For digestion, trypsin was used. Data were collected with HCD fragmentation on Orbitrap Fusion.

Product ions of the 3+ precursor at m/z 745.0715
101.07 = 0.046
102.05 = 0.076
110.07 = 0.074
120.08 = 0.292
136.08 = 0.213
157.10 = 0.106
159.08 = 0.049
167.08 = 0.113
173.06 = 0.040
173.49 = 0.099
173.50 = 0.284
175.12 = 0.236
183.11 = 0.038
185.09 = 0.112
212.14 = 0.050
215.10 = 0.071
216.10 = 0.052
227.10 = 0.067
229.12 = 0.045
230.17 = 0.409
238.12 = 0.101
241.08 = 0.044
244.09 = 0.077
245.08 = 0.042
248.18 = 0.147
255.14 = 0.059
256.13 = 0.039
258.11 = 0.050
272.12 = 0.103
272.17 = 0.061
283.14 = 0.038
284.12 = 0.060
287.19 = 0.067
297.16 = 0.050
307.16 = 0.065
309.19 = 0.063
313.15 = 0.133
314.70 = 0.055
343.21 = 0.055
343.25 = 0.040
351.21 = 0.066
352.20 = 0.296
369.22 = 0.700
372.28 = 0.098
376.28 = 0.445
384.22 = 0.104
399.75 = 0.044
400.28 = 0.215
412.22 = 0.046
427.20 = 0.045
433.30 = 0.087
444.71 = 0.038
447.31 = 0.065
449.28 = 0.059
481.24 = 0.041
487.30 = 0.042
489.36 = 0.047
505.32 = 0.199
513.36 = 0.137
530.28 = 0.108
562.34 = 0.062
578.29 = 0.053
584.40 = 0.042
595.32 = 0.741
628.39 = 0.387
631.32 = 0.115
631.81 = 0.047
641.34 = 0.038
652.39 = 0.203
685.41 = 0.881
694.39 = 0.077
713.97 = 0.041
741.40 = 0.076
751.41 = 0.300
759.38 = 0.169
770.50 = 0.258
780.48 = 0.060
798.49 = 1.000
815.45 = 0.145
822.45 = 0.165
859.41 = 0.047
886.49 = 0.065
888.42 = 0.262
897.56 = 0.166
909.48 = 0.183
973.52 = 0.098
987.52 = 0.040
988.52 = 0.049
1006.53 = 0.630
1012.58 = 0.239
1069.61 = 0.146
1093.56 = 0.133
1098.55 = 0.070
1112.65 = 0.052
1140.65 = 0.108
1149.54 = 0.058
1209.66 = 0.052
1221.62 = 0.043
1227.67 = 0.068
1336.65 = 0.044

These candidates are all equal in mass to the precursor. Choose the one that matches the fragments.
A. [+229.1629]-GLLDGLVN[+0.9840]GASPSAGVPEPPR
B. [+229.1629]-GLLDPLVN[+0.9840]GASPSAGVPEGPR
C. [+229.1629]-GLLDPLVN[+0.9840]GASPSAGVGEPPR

A ([+229.1629]-GLLDGLVN[+0.9840]GASPSAGVPEPPR). Ion matches (b and y): 23 for A, 6 for B and 7 for C.

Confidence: high
Assignments: imm. E 102.05 | internal GV 157.10 | internal AS 159.08 | internal SP-H2O 167.08 | internal DG 173.06 | y1 175.12 | internal SP 185.09 | internal VN[+0.9840] 215.10 | internal GAS 216.10 | internal PE 227.10 | internal LD 229.12 | cleaved tag 230.17 | internal ASP-H2O 238.12 | internal N[+0.9840]GA 244.09 | y2-NH3 255.14 | internal ASP 256.13 | internal VN[+0.9840]G 272.12 | y2 272.17 | b1 287.19 | internal GASP 313.15 | y3-H2O 351.21 | y3-NH3 352.20 | y3 369.22 | a2 372.28 | b2 400.28 | internal PSAGV 412.22 | y4-NH3 481.24 | b3 513.36 | y5-NH3 578.29 | y5 595.32 | b4 628.39 | b5 685.41 | y6 694.39 | y7 751.41 | a6 770.50 | b6-H2O 780.48 | b6 798.49 | y8 822.45 | b7 897.56 | y9 909.48 | y10-H2O 988.52 | y10 1006.53 | b8 1012.58 | b9 1069.61 | y11 1093.56 | a10 1112.65 | b10 1140.65 | b11-H2O 1209.66 | y13 1221.62 | b11 1227.67 | y14 1336.65